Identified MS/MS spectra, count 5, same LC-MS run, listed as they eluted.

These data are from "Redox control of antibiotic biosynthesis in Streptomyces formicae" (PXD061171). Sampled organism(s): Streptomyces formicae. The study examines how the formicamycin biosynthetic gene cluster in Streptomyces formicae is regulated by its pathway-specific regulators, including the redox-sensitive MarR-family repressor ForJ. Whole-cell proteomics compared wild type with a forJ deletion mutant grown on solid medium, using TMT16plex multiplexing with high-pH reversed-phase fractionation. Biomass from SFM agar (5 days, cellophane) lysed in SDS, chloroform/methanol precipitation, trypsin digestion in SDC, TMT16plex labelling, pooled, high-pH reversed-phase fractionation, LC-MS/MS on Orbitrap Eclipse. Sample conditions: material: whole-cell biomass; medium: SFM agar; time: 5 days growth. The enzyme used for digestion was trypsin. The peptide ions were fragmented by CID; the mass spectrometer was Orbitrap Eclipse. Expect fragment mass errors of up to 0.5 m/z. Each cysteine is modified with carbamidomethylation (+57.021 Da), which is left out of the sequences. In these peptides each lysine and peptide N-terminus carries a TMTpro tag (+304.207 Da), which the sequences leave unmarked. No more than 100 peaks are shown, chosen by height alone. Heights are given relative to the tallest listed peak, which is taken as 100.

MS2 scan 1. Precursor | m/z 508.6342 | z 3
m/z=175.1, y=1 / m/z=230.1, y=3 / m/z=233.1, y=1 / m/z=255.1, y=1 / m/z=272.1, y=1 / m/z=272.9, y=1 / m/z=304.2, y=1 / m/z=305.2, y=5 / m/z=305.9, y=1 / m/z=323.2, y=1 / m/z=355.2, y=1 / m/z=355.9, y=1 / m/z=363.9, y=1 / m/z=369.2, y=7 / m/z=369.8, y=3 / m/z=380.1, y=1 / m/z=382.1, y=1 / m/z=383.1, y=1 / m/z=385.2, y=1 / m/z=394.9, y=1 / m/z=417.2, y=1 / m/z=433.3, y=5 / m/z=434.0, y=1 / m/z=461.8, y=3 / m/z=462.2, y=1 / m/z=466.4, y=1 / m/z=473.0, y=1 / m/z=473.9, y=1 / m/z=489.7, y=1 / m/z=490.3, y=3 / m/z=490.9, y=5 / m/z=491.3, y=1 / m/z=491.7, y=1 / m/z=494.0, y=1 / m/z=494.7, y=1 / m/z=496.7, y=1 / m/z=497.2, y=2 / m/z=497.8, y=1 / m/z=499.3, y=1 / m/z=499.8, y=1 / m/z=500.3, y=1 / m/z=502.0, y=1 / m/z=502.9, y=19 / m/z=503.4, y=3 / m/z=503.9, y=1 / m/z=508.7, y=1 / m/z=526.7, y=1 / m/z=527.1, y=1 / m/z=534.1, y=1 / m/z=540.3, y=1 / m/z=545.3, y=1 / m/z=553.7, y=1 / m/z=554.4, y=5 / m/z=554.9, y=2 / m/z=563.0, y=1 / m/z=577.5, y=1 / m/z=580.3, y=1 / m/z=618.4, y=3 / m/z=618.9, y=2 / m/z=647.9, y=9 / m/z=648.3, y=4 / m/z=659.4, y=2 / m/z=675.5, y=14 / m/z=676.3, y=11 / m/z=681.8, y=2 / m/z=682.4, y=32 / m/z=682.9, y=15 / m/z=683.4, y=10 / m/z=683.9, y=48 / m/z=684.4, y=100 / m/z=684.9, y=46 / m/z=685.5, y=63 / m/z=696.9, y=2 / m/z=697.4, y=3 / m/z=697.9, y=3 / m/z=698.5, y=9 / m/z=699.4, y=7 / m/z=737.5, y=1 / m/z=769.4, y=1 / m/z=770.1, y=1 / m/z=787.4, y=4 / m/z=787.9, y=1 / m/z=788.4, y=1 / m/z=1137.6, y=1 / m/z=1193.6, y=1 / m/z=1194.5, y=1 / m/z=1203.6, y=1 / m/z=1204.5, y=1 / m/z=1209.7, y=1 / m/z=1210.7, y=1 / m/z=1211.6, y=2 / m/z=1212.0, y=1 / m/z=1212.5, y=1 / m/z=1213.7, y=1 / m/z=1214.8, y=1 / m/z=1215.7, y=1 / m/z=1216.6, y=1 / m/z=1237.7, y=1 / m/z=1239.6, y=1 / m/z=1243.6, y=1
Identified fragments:
b1^2+: 369.2
b2^2+: 433.3
b3^2+: 461.8
b4^2+: 490.3
parent-H2O^3+: 502.9
b5^2+: 554.4
b6^2+: 618.4
y6: 659.4
b7^2+: 675.5
y7: 787.4
Suggested sequence: KQGGQQNR (confidence 90%)
Precursor mass error: -1.1 ppm | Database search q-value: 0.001 | Protein: Small hydrophilic protein (KY5_2041, A0A291Q5R5) | Order not fixed by the main ion series: none

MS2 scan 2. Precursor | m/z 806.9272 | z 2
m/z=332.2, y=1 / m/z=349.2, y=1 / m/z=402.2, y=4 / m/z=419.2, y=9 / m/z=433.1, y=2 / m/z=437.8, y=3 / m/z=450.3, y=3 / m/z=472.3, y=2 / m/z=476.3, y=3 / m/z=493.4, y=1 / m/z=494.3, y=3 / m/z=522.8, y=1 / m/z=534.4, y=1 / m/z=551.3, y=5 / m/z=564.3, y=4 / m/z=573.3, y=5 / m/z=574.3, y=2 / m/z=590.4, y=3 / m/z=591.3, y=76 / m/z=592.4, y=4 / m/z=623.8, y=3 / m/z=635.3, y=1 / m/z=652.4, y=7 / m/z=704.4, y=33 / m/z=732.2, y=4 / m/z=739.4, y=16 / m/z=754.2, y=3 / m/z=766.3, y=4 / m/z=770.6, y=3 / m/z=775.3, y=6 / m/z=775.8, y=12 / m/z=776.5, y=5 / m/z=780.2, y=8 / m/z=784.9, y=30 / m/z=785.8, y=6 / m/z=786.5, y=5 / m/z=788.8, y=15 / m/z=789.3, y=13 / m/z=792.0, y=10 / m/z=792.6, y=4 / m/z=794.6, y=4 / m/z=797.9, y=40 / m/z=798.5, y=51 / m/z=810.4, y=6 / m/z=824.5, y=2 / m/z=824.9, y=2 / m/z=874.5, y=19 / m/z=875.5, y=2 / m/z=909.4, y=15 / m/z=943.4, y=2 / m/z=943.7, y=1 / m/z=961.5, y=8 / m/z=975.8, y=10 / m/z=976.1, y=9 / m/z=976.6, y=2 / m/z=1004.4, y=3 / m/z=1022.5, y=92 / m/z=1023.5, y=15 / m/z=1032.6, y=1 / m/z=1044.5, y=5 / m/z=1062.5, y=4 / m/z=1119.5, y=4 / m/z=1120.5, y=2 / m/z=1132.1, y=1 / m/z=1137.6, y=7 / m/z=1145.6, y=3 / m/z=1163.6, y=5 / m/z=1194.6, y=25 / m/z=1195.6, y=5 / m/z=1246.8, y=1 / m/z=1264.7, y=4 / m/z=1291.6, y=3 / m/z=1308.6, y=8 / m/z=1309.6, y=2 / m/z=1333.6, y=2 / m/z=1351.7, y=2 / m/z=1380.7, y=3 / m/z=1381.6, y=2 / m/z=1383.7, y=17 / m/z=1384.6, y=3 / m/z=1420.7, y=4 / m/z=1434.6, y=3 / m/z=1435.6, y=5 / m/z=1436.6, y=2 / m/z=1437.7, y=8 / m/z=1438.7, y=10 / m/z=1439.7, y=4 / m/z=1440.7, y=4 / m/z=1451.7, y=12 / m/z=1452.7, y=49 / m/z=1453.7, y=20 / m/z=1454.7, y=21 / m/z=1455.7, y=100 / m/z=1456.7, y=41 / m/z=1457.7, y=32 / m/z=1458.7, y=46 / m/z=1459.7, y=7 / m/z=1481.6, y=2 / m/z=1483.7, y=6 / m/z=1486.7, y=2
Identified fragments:
y3: 349.2
b1: 419.2
y4: 450.3
b2: 476.3
y5: 551.3
b3-H2O: 573.3
b3: 591.3
b3 iso1: 592.4
y6: 652.4
b4: 704.4
y7: 739.4
b5-NH3: 786.5
parent-H2O^2+: 797.9
y8: 810.4
b6: 874.5
b6 iso1: 875.5
y9: 909.4
b7: 961.5
y10: 1022.5
y10 iso1: 1023.5
b8-H2O: 1044.5
b8: 1062.5
y11-H2O: 1119.5
y11: 1137.6
b9-H2O: 1145.6
b9: 1163.6
y12: 1194.6
y12 iso1: 1195.6
b10: 1264.7
b11-H2O: 1333.6
b11: 1351.7
b12-H2O: 1420.7
b12: 1438.7
b12 iso1: 1439.7
Suggested sequence: NGDLVASTTTSSR (confidence 99%)
Precursor mass error: +0.6 ppm | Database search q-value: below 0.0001 | Protein: SD-repeat containing protein B domain-containing protein (KY5_0206c, A0A291Q152) | Order not fixed by the main ion series: none

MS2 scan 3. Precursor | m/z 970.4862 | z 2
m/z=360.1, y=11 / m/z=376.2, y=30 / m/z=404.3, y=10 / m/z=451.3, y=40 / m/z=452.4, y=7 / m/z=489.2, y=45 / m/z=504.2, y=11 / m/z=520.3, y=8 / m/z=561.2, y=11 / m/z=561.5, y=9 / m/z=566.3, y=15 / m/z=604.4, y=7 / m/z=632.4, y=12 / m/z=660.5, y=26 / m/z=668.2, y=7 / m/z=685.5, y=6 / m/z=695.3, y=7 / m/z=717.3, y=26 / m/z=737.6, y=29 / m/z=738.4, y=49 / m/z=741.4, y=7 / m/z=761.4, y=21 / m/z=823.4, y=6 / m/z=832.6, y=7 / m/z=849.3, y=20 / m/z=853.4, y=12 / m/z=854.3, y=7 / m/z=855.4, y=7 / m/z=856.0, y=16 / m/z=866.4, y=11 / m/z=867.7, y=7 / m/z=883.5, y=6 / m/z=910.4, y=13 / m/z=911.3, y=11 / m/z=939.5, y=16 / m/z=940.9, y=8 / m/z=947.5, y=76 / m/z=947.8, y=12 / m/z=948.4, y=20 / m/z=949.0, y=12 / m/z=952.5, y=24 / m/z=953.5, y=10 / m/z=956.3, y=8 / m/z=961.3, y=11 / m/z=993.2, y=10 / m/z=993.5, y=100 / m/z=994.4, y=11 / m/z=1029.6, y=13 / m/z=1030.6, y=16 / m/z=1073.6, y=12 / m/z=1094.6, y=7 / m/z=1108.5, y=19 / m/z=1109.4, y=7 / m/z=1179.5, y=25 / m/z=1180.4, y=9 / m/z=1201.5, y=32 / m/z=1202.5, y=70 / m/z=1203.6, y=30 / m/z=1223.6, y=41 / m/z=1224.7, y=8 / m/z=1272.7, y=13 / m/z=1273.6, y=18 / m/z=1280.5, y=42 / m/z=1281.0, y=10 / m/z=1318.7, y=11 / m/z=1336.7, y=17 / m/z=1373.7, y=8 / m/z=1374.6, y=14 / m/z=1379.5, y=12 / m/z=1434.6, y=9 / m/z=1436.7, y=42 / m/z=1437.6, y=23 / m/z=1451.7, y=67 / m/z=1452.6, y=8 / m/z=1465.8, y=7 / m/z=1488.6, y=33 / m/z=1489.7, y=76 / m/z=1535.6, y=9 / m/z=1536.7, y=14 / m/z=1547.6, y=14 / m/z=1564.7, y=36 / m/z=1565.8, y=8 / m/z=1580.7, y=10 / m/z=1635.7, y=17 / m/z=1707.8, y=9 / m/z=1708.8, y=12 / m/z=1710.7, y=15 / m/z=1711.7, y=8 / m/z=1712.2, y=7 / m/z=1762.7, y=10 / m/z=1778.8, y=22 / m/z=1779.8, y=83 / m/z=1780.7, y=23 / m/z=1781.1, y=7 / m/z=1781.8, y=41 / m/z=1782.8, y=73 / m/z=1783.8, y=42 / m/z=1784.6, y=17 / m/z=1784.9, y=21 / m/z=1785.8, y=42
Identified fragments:
y3: 360.1
b1: 376.2
y4: 489.2
b2: 504.2
b3: 561.2
y5: 604.4
a4: 632.4
b4: 660.5
y6: 717.3
b5: 761.4
b6: 832.6
b7: 947.5
parent-H2O^2+: 961.3
y8: 993.5
y8 iso1: 994.4
b8: 1094.6
y9: 1108.5
y9 iso1: 1109.4
y10: 1179.5
y10 iso1: 1180.4
b9: 1223.6
b9 iso1: 1224.7
y11: 1280.5
b10-H2O: 1318.7
b10: 1336.7
y12: 1379.5
y13: 1436.7
y13 iso1: 1437.6
b11: 1451.7
b11 iso1: 1452.6
y14-NH3: 1547.6
y14: 1564.7
y14 iso1: 1565.8
b12: 1580.7
Suggested sequence: AQGVTADFELDENAR (confidence 99%)
Precursor mass error: -1.5 ppm | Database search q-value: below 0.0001 | Protein: 3-isopropylmalate dehydratase small subunit (leuD, A0A291QGB7) | Order not fixed by the main ion series: N13-R15

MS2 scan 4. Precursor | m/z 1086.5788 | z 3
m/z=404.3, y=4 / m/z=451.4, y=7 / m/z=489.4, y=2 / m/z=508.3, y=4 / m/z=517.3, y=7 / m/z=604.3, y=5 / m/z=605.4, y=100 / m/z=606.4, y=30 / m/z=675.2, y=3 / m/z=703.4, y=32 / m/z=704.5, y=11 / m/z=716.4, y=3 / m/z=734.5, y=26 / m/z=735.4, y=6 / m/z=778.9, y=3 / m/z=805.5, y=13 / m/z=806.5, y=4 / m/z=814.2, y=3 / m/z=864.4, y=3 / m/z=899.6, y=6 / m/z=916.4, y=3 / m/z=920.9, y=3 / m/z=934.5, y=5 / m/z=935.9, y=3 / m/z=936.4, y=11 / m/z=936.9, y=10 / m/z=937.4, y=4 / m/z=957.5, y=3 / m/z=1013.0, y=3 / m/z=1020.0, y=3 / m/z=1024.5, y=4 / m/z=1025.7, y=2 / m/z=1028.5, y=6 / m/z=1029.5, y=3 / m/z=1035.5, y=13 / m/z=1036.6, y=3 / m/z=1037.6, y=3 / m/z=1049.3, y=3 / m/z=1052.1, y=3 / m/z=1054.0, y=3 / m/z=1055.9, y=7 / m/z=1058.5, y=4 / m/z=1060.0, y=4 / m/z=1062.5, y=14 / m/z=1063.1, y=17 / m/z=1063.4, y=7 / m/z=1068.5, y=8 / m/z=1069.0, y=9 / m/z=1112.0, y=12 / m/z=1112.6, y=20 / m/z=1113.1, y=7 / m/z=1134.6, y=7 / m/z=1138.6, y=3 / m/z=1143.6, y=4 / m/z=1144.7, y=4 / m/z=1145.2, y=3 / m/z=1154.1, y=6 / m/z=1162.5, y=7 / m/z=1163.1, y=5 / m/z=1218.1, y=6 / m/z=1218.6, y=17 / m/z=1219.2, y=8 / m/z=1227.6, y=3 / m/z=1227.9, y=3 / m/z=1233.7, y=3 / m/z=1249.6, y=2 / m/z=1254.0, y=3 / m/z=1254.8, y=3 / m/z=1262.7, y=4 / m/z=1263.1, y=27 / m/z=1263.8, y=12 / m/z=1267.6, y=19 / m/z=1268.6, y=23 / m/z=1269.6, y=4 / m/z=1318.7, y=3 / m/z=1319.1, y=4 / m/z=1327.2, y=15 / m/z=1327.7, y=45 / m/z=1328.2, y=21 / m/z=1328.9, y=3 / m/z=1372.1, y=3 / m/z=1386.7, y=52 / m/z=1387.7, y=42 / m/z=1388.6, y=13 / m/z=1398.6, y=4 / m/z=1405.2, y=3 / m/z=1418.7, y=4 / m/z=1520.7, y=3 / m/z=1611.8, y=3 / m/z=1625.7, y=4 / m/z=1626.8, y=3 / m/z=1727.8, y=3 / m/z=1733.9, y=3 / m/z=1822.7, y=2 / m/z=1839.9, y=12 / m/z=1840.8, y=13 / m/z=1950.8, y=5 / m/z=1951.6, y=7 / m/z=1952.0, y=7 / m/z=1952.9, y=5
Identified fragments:
b1: 404.3
y1: 451.4
a2: 489.4
y2: 508.3
b2: 517.3
y3: 605.4
y3 iso1: 606.4
b3: 703.4
b3 iso1: 704.5
y4-H2O: 716.4
y4: 734.5
y4 iso1: 735.4
y5: 805.5
b5: 899.6
y6: 934.5
y15^2+: 936.4
b16^2+: 1013.0
b6: 1028.5
y7: 1035.5
y7 iso1: 1036.6
b17^2+: 1062.5
b18^2+: 1112.6
y8: 1134.6
b7: 1143.6
b20-H2O^2+ or b20-NH3^2+: 1218.6
y9: 1233.7
b21^2+: 1263.1
b22^2+: 1327.2
b10: 1386.7
b10 iso1: 1387.7
b12: 1611.8
b14: 1839.9
b14 iso1: 1840.8
Suggested sequence: VLWPVEDGGEPQDLGQVVTEAEPGK (confidence 99%)
Precursor mass error: +1.0 ppm | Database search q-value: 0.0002 | Protein: Transcriptional regulator, ArsR family (KY5_7522c, A0A291QL40) | Order not fixed by the main ion series: P4-V5, G8-E10, P11-Q12, D13-L14, G15-Q16

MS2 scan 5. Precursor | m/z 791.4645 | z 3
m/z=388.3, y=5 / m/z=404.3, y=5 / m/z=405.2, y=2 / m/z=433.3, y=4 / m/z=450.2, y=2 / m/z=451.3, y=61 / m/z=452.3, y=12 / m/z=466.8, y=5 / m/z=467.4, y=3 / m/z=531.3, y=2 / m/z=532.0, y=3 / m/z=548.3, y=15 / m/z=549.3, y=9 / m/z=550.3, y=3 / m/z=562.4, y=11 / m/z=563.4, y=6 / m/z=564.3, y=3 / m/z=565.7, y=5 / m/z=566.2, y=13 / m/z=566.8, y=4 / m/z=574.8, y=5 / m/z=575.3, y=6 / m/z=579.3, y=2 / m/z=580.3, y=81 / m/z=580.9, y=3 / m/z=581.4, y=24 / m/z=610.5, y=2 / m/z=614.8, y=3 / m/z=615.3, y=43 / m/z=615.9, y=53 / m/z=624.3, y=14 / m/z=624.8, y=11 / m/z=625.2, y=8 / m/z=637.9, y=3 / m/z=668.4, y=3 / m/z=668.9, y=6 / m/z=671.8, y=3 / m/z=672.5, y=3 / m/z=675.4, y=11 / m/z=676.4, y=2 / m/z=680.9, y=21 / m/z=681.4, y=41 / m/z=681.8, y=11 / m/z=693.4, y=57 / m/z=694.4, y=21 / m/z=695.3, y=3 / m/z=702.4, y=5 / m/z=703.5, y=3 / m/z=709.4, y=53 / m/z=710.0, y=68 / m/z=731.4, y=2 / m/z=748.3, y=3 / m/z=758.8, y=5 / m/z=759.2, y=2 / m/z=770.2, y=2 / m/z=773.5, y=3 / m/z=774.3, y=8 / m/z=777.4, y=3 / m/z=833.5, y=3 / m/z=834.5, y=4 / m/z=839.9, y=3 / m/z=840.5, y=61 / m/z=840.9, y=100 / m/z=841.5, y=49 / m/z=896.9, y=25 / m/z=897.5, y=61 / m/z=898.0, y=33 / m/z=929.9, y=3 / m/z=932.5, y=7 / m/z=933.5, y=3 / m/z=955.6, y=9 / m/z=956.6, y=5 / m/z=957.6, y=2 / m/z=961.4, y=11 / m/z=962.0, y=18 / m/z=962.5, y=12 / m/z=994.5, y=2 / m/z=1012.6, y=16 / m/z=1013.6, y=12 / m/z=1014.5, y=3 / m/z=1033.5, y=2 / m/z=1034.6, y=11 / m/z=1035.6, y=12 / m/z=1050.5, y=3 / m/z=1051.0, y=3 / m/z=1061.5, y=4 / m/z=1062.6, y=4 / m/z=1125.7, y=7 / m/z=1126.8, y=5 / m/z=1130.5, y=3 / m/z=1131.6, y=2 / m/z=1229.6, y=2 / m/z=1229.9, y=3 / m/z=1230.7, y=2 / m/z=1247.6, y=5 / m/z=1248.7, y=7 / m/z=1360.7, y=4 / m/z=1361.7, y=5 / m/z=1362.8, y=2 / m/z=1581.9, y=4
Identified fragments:
b1: 404.3
y1: 451.3
y1 iso1: 452.3
y2-H2O: 562.4
b9-H2O^2+ or b9-NH3^2+: 566.2
y2: 580.3
b10-H2O^2+: 615.3
b10^2+: 624.3
y3-H2O: 675.4
b11^2+: 681.4
y3: 693.4
y3 iso1: 694.4
b5: 702.4
b5 iso1: 703.5
b12^2+: 709.4
b6: 833.5
b14^2+: 840.9
b15^2+: 897.5
b7: 932.5
b7 iso1: 933.5
y5: 955.6
b16^2+: 962.0
y6-H2O: 994.5
y6: 1012.6
y6 iso1: 1013.6
b8: 1061.5
y7: 1125.7
y7 iso1: 1126.8
b10: 1247.6
b11: 1360.7
Suggested sequence: VGLGAMVESVLGYVLEK (confidence 99%)
Precursor mass error: +1.5 ppm | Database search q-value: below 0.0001 | Protein: Ribonuclease D (KY5_6199c, A0A291QI67) | Order not fixed by the main ion series: G2-A5, S9-V10, Y13-V14